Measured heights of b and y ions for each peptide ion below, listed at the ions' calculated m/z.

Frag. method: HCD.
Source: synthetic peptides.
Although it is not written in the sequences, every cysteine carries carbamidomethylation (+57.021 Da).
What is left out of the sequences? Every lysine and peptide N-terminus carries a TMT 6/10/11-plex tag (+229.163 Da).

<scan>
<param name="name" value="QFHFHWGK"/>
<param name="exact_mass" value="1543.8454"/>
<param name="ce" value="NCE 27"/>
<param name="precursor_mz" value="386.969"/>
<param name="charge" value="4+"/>
<mz_array>789.424 756.435 642.356 619.377 594.319 520.785 505.297 463.745 452.256 433.297 395.216 390.533 378.721 376.276 371.526 358.229 347.526 321.682 310.192 309.499 120.081</mz_array>
<intensity_array>20 2 16 15 2 10 16 32 12 100 9 6 10 27 11 23 6 20 8 5 19</intensity_array>
<annotation>"b4" "y4" "b3" "y3" "y7^2+" "y6^2+" "b2" "b5^2+" "y5^2+" "y2" "b4^2+" "b7^3+" "y4^2+" "y1" "b6^3+" "b1" "y6^3+" "b3^2+" "y3^2+" "b5^3+" "imm. F"</annotation>
</scan>

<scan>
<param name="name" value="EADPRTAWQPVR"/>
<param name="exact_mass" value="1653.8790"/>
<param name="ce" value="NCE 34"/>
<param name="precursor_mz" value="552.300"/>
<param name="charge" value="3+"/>
<mz_array>857.463 555.812 545.277 430.250 371.240 359.213 175.119</mz_array>
<intensity_array>2 100 51 2 1 2 4</intensity_array>
<annotation>"y7" "y9^2+" "b3" "b2" "y3" "b1" "y1"</annotation>
</scan>

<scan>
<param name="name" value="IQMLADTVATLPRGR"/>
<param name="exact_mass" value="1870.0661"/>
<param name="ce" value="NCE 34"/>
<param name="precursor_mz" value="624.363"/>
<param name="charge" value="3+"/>
<mz_array>1273.702 1172.655 1156.643 1101.618 1085.606 1002.549 970.579 901.501 869.532 848.984 820.474 786.474 770.463 764.917 715.437 700.888 699.426 635.367 602.353 598.378 578.825 543.307 485.793 485.294 471.313 435.269 388.242 385.735 350.217 343.254 299.693 243.151 232.140 175.119</mz_array>
<intensity_array>3 5 5 4 8 40 12 77 10 11 5 30 40 29 47 11 31 12 69 10 7 15 100 34 45 9 2 14 8 45 6 13 10 47</intensity_array>
<annotation>"b10" "b9" "y11" "b8" "y10" "b7" "y9" "b6" "y8" "b14^2+" "b13^2+" "b5" "y7" "y14^2+" "b4" "y13^2+" "y6" "y12^2+" "b3" "y5" "y11^2+" "y10^2+" "y9^2+" "y4" "b2" "y8^2+" "y3" "y7^2+" "y6^2+" "b1" "y5^2+" "y4^2+" "y2" "y1"</annotation>
</scan>

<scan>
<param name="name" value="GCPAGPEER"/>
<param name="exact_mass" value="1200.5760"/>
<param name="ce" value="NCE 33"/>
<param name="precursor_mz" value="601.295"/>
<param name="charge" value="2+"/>
<mz_array>1027.472 898.429 755.368 672.334 615.312 530.257 447.222 304.162 287.192 175.119</mz_array>
<intensity_array>34 73 34 47 35 8 39 100 12 57</intensity_array>
<annotation>"b8" "b7" "y7" "b5" "b4" "y4" "b2" "y2" "b1" "y1"</annotation>
</scan>

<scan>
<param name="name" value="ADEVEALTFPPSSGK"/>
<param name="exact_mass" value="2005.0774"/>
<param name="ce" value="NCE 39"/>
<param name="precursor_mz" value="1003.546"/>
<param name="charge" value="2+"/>
<mz_array>1362.747 1233.704 1205.625 1162.667 1058.557 1049.583 957.509 948.535 844.425 801.467 773.388 704.414 644.345 617.356 607.361 545.277 520.329 433.297 416.234 376.276 301.207</mz_array>
<intensity_array>2 3 4 4 13 7 23 12 39 100 39 24 26 2 6 34 9 11 32 8 8</intensity_array>
<annotation>"y11" "y10" "b9" "y9" "b8" "y8" "b7" "y7" "b6" "y6" "b5" "y5" "b4" "y10^2+" "y4" "b3" "y3" "y2" "b2" "y1" "b1"</annotation>
</scan>

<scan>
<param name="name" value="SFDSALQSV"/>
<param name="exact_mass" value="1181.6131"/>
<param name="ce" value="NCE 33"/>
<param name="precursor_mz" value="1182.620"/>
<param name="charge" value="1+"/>
<mz_array>1065.541 978.509 850.451 737.367 719.357 666.330 579.298 464.271 317.202</mz_array>
<intensity_array>16 54 74 100 11 51 92 14 17</intensity_array>
<annotation>"b8" "b7" "b6" "b5" "y7" "b4" "b3" "b2" "b1"</annotation>
</scan>

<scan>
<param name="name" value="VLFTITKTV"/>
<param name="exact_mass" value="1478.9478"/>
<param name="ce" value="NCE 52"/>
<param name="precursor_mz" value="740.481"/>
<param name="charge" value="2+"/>
<mz_array>690.439 677.440 589.391 576.392 442.323 329.239</mz_array>
<intensity_array>8 4 22 4 51 100</intensity_array>
<annotation>"b4" "y4" "b3" "y3" "b2" "b1"</annotation>
</scan>

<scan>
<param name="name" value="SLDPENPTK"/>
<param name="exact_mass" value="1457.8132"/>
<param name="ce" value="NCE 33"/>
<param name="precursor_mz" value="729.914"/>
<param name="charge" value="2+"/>
<mz_array>1142.625 1083.552 1029.541 914.514 885.452 817.462 771.409 688.419 574.376 545.313 477.323 457.761 430.286 376.276 317.202</mz_array>
<intensity_array>2 1 4 54 8 1 6 11 23 100 1 1 8 8 8</intensity_array>
<annotation>"y8" "b8" "y7" "y6" "b6" "y5" "b5" "y4" "y3" "b3" "y2" "y6^2+" "b2" "y1" "b1"</annotation>
</scan>

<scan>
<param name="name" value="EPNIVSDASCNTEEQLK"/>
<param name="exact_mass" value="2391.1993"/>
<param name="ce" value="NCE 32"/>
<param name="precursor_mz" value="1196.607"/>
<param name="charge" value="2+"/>
<mz_array>1903.854 1822.905 1775.796 1709.821 1646.753 1610.753 1523.721 1517.710 1416.663 1408.694 1337.657 1302.620 1250.625 1142.589 1090.594 1055.557 1017.504 984.520 976.551 875.504 869.493 782.461 746.461 683.393 617.418 570.308 489.360 456.266 376.276 359.213</mz_array>
<intensity_array>3 3 5 13 5 32 11 3 5 31 18 5 12 8 12 13 5 42 13 14 10 37 25 44 27 34 29 6 56 100</intensity_array>
<annotation>"b15" "y14" "b14" "y13" "b13" "y12" "y11" "b12" "b11" "y10" "y9" "b10" "y8" "b9" "y7" "b8" "y16^2+" "b7" "y6" "y5" "b6" "b5" "y4" "b4" "y3" "b3" "y2" "b2" "y1" "b1"</annotation>
</scan>

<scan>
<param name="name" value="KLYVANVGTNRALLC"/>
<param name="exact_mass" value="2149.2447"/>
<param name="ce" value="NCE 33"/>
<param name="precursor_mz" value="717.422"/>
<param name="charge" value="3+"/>
<mz_array>1563.831 1450.747 1287.684 1188.615 1147.724 1117.578 1033.681 1003.535 986.609 962.644 930.067 904.467 873.525 863.576 847.445 838.006 759.956 746.398 702.934 700.512 652.411 632.355 623.900 587.428 574.366 517.344 481.826 432.291 350.760 294.218 292.133 179.048</mz_array>
<intensity_array>2 2 9 21 4 16 3 12 10 4 13 47 4 5 8 3 3 4 7 3 17 3 40 6 96 65 79 100 31 13 19 45</intensity_array>
<annotation>"y14" "y13" "y12" "y11" "b6" "y10" "b5" "y9" "b14^2+" "b4" "b13^2+" "y8" "b12^2+" "b3" "y7" "b11^2+" "b10^2+" "y6" "b9^2+" "b2" "b8^2+" "y5" "b7^2+" "b1" "b6^2+" "b5^2+" "b4^2+" "b3^2+" "b2^2+" "b1^2+" "y2" "y1"</annotation>
</scan>

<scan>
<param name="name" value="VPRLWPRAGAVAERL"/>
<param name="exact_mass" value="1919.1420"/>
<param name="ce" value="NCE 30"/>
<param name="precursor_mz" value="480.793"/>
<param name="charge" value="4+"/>
<mz_array>669.886 613.344 587.351 544.989 520.304 501.975 488.283 378.908 291.700</mz_array>
<intensity_array>33 33 67 100 100 33 100 33 33</intensity_array>
<annotation>"y12^2+" "y11^2+" "y5" "b13^3+" "y10^2+" "b12^3+" "y4" "b7^3+" "b3^2+"</annotation>
</scan>

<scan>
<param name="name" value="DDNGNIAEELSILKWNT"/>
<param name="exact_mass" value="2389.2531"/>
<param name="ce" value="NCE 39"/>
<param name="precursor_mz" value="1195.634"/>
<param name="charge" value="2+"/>
<mz_array>1613.822 1532.852 1500.738 1461.815 1387.654 1332.772 1300.622 1203.730 1187.538 1136.105 1090.646 1079.083 1058.495 1003.614 986.044 929.453 890.530 858.415 777.446 745.331 631.289 574.267 460.224 420.188 345.197</mz_array>
<intensity_array>6 5 4 3 15 3 15 7 32 3 11 3 27 9 22 32 24 50 32 100 18 24 88 2 35</intensity_array>
<annotation>"b13" "y11" "b12" "y10" "b11" "y9" "b10" "y8" "b9" "b16^2+" "y7" "b15^2+" "b8" "y6" "b14^2+" "b7" "y5" "b6" "y4" "b5" "b4" "b3" "b2" "y3" "b1"</annotation>
</scan>